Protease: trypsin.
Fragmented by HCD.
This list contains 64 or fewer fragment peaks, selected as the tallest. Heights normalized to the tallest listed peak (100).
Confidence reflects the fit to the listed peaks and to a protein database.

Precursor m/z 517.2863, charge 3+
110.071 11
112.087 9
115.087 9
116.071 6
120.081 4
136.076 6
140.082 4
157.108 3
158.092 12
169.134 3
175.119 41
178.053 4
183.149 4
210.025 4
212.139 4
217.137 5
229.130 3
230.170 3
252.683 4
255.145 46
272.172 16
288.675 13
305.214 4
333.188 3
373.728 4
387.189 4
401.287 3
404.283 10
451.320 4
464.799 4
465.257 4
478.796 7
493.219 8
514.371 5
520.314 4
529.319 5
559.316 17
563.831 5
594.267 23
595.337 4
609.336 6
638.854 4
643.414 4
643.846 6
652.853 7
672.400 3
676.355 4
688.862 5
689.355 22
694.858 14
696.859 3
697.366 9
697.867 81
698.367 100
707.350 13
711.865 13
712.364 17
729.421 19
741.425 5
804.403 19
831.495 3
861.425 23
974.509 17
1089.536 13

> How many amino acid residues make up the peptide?
11 residues.

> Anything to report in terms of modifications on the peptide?
Yes, as follows: a TMTpro tag on the N-terminus and carbamidomethylation on C8.

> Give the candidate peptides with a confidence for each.
(tmtpro)-RDLGPLTC(cam)SAR (near certain)

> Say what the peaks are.
175.119: y1; 333.188: y3; 493.219: y4; 594.267: y5; 707.350: y6; 804.403: y7; 861.425: y8; 974.509: y9; 1089.536: y10; 288.675: b2(2+); 373.728: b4(2+); 478.796: b6(2+); 529.319: b7(2+); 609.336: b8(2+); 652.853: b9(2+); 157.108: y1-H2O; 158.092: y1-NH3; 229.130: y2-NH3; 559.316: b2-NH3; 672.400: b3-NH3; 729.421: b4-NH3; 520.314: b7-H2O(2+); 643.846: b9-H2O(2+); 112.087: immonium R-NH3; 305.214: whole tag

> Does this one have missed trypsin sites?
Cleavage did not occur after R1; the total is 1.